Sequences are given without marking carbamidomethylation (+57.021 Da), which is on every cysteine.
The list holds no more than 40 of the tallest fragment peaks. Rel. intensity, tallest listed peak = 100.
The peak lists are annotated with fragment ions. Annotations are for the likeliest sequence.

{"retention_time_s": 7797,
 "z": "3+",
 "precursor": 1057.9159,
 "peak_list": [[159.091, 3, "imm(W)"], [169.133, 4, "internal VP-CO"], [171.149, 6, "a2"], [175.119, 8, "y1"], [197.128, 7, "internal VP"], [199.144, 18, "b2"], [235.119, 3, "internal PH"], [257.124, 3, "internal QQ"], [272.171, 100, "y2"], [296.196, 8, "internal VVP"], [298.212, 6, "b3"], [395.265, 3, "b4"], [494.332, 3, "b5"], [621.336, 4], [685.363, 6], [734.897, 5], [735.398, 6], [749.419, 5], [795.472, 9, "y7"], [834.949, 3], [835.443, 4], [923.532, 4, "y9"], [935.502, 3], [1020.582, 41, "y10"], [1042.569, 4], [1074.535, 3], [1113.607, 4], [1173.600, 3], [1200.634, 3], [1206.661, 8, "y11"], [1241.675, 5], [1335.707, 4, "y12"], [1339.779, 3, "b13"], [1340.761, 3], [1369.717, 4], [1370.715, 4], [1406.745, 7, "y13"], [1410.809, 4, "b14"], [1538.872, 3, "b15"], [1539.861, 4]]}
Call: VVVPVVPHVADQVAQQVAEWPGAPVLVDPR
Probability: 99%
Chemical formula: C146H231N39O40
Intensity explained: 78%
From protein: Lipid-A-disaccharide synthase (lpxB, Q5LSU1)
Protein positions: 239-268
Species: Ruegeria pomeroyi
Precursor neutral mass: 3170.726 Da
Order not fixed by the main ion series: V6-V13, Q16-V17, G22-A23, P24-D28

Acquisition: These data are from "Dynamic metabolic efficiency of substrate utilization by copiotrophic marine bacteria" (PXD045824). Species listed for the study: Alteromonas macleodii and Ruegeria pomeroyi DSS-3. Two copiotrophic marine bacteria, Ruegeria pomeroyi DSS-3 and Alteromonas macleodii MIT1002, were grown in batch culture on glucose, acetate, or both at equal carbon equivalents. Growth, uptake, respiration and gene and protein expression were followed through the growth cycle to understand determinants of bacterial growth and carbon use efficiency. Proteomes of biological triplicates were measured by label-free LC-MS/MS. The protease used was trypsin. Mass spectrometer used: Orbitrap Fusion.